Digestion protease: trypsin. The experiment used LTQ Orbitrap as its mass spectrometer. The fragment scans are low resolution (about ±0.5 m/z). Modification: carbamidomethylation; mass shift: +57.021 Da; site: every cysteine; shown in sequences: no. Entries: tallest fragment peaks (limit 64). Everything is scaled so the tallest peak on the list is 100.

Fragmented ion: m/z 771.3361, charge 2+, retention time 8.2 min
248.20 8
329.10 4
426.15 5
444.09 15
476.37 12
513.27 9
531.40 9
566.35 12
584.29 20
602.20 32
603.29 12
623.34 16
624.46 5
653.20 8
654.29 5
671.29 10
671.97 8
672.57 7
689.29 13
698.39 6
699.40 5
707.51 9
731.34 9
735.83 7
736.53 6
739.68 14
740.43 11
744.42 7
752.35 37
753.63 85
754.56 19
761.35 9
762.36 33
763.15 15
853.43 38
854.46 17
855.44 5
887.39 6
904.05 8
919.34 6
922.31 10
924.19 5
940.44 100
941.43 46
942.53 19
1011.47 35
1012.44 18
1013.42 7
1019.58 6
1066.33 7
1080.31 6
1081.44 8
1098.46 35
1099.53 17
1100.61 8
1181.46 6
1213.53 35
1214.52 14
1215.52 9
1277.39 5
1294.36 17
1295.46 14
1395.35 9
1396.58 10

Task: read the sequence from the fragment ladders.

The precursor at m/z 771.3361, charge 2+, has a neutral mass of 1540.658 Da.

Series: y; read from: C-terminus; start: water plus a proton (19.018):
y2 248.20: +229.18 = possibly D + N, or K/Q + T
y4 476.37: +228.17 = possibly D + L/I, or E + V, or M + P, or N + N
y5 623.34: +146.97 = tentatively F, or M(+15.99)
y6 752.35: +129.01 = E
y7 853.43: +101.08 = T
y8 940.44: +87.01 = S
y9 1011.47: +71.03 = A
y10 1098.46: +86.99 = S
y11 1213.53: +115.07 = D
End of the y ladder to MH+: 328.13 = an open gap

b ions in order from the N-terminus, measured from a proton (1.007):
b? 329.10: +328.09 = an open gap
b? 444.09: +114.99 = D
b? 531.40: +87.31 = S
b? 602.20: +70.80 = A
b? 689.29: +87.09 = S
b? 919.34: +230.05 = possibly D + D, or E + T, or M + V
b? 1066.33: +146.99 = tentatively F, or M(+15.99)
b? 1181.46: +115.13 = D
The whole peptide (MH+ - H2O) lies 342.19 above the last b ion, matching possibly R + W

b 1181.46 plus y 248.20 differs from the neutral mass plus two protons by 113.01 = L/I

So far the sequence reads [328.09]DSASTE[146.99]DL[229.18], with masses in place of the unread parts. L is written for L/I.

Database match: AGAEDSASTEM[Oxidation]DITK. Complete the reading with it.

328.09: AGAE, 328.138 by calculation
146.99: M[Oxidation], 147.035 by calculation
229.18: TK, 229.143 by calculation
Whole peptide: calculated 1540.656 Da, measured 1540.658.

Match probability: 0.99
Peak annotations: y2 at 248.20 | b4 at 329.10 | b5-H2O at 426.15 | b5 at 444.09 | y4 at 476.37 | b6-H2O at 513.27 | b6 at 531.40 | b7-H2O at 584.29 | b7 at 602.20 | b7 iso1 at 603.29 | y5 at 623.34 | y5 iso1 at 624.46 | b8-H2O at 671.29 | y12(2+) at 671.97 | b8 at 689.29 | y13(2+) at 707.51 | y14(2+) at 735.83 | y6 at 752.35 | precursor-H2O(2+) at 762.36 | y7 at 853.43 | y7 iso1 at 854.46 | b10 at 919.34 | y8 at 940.44 | y8 iso1 at 941.43 | y9 at 1011.47 | y9 iso1 at 1012.44 | b11 at 1066.33 | y10-NH3 at 1081.44 | y10 at 1098.46 | y10 iso1 at 1099.53 | b12 at 1181.46 | y11 at 1213.53 | y11 iso1 at 1214.52 | y13-NH3 at 1396.58